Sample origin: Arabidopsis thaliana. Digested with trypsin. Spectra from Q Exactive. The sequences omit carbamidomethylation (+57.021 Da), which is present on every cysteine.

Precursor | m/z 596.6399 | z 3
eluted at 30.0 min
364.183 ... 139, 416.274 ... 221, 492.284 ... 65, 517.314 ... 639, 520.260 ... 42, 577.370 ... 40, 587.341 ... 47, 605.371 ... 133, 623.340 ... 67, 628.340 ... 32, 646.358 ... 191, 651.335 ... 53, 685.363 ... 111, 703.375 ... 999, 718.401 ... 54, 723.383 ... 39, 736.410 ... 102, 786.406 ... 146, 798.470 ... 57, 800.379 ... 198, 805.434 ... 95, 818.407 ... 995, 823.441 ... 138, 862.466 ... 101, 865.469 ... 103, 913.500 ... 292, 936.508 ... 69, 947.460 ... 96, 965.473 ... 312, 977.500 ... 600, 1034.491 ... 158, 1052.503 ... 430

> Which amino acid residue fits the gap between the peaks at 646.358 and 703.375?
Gap 57.017: glycine (G), residue mass 57.021.

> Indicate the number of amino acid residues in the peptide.
It has 15 residues.

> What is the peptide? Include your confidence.
LKTYVMSFDGETLQR
Match confidence: 0.99

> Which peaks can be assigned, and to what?
492.284 is int. KTYV, 517.314 is y4, 577.370 is a5, 605.371 is b5, 628.340 is y5-H2O, 646.358 is y5, 685.363 is y6-H2O, 703.375 is y6, 718.401 is b6-H2O, 736.410 is b6, 805.434 is b7-H2O, 818.407 is y7, 823.441 is b7, 947.460 is y8-H2O, 965.473 is y8, 1034.491 is y9-H2O, 1052.503 is y9

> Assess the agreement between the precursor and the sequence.
Theory gives m/z 596.6381; the error is then +3.1 ppm.

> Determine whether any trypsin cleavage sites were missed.
Yes: after K2 (1 in all).

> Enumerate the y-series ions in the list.
y4, y5, y6, y7, y8 and y9.

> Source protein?
Alanine-tRNA ligase, putative (DUF760) (At1g48450, Q9LP80), residues 330 to 344; it is shared, with other genes numbering 3.